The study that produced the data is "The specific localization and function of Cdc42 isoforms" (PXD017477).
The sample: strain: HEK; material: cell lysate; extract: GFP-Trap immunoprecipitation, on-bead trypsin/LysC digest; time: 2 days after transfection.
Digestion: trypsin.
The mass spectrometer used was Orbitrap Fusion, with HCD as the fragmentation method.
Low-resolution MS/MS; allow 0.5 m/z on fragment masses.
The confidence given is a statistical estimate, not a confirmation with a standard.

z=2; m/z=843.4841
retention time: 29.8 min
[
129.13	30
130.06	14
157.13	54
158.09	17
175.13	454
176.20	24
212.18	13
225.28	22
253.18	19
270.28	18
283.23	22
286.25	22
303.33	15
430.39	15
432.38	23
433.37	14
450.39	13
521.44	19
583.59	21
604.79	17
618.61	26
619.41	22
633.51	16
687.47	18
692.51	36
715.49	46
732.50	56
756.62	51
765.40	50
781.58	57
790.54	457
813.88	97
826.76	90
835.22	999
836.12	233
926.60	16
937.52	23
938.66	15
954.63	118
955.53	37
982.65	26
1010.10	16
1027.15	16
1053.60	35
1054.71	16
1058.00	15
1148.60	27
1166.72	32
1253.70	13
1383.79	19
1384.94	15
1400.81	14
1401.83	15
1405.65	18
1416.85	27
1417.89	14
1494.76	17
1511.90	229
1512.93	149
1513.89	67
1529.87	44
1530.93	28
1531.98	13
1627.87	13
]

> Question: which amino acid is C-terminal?
R (arginine).

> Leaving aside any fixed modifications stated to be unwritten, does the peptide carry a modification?
No modification to report.

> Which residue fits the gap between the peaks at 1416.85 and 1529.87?
The separation is 113.02, consistent with leucine or isoleucine (L/I) at residue mass 113.08.

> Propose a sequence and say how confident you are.
1. RLYSLALHPNAFKR	99%

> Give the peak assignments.
y1 175.13 | y6 732.50 | y8 982.65 | y9 1053.60 | y10 1166.72 | y12 1416.85 | y13 1529.87 | y13(2+) 765.40 | b2 270.28 | b8 954.63 | b12 1383.79 | b12(2+) 692.51 | b13 1511.90 | y1-H2O 157.13 | y2-NH3 286.25 | y3-H2O 432.38 | y6-NH3 715.49 | b2-NH3 253.18 | b6-NH3 687.47 | b8-NH3 937.52 | b10-NH3 1148.60 | a1 129.13 | b8-NH3 isotope 938.66 | b8 isotope 955.53 | y9 isotope 1054.71 | b12 isotope 1384.94 | y12 isotope 1417.89 | b13 isotope 1512.93 | y13 isotope 1530.93

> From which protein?
DNA-dependent protein kinase catalytic subunit (PRKDC, P78527), residues 1062 to 1075.